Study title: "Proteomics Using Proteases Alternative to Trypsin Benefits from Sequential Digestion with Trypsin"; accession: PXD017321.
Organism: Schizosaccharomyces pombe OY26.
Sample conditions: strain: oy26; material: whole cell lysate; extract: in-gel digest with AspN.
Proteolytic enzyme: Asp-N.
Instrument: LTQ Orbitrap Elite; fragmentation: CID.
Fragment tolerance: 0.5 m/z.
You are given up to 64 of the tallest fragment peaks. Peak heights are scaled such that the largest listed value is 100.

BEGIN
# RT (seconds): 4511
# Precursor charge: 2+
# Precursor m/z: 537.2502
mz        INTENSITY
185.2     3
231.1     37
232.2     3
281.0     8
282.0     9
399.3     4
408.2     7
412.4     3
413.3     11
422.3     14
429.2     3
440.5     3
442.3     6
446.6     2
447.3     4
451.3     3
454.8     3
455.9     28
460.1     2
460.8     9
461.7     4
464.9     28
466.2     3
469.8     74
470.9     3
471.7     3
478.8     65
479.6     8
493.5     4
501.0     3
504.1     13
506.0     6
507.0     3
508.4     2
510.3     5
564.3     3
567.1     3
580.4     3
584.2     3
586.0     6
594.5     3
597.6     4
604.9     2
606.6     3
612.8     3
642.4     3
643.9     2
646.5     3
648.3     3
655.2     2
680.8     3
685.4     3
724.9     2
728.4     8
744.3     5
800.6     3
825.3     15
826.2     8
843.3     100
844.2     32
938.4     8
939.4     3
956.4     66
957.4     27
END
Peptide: DGTDSHMVLV
Confidence in the match: confident, 99%
Mods: none | Molecular formula: C44H72N12O17S | Intensity explained: 55% | Protein match: Probable serine hydroxymethyltransferase, cytosolic (SPAC24C9.12c, O13972) | Position in protein: 337-346 | Precursor neutral mass: 1072.486 Da | Order not shown by the fragments: D1-D4, S5-M7
Fragment annotation:
231.1 → y2
413.3 → b8-H2O++
422.3 → b8++
478.8 → b9++
685.4 → y6
744.3 → b7
825.3 → b8-H2O
826.2 → b8-H2O isotope
843.3 → b8
844.2 → b8 isotope
938.4 → b9-H2O
939.4 → b9-H2O isotope
956.4 → b9
957.4 → b9 isotope